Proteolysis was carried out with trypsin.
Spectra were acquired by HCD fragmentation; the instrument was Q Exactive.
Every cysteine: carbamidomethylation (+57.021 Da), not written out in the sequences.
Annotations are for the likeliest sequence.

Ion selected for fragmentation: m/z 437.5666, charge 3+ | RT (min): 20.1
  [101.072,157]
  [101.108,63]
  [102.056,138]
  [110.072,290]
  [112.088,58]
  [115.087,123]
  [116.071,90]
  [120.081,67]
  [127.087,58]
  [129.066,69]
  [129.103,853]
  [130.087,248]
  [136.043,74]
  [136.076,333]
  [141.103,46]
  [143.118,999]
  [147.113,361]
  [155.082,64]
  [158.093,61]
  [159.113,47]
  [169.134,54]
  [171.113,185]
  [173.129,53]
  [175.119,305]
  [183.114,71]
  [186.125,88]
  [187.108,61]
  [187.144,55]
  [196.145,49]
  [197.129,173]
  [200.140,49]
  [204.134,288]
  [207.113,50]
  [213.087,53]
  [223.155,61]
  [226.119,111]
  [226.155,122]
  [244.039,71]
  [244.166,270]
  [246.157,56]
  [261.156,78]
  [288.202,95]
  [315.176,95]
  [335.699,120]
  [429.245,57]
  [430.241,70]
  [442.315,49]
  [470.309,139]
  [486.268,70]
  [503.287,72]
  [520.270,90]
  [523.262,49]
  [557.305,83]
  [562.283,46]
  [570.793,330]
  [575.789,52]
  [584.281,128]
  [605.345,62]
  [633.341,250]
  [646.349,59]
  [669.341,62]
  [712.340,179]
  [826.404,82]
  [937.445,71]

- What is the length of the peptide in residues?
  Its length is 14 residues.

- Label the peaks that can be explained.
  Imm-Q (101.072); Imm-K (101.108); Imm-R-NH3 (112.088); y1-H2O (129.103); y1-NH3 (130.087); a2 (143.118); y1 (147.113); b2 (171.113); y2-H2O (186.125); y2-NH3 (187.108); y2 (204.134); int AGP (226.119); a3 (244.166); int TGR (315.176); y4 (429.245); y5 (486.268); y11++ (520.270); y6 (557.305); y12-NH3++ (562.283); y12++ (570.793); y9 (826.404)

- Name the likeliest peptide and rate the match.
    GLTGRPGDAGPQGK | 0.99

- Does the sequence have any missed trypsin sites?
  The peptide contains none.

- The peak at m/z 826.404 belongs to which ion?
  That peak, m/z 826.404, is y9: the last 9 residues (PGDAGPQGK), charge 1+.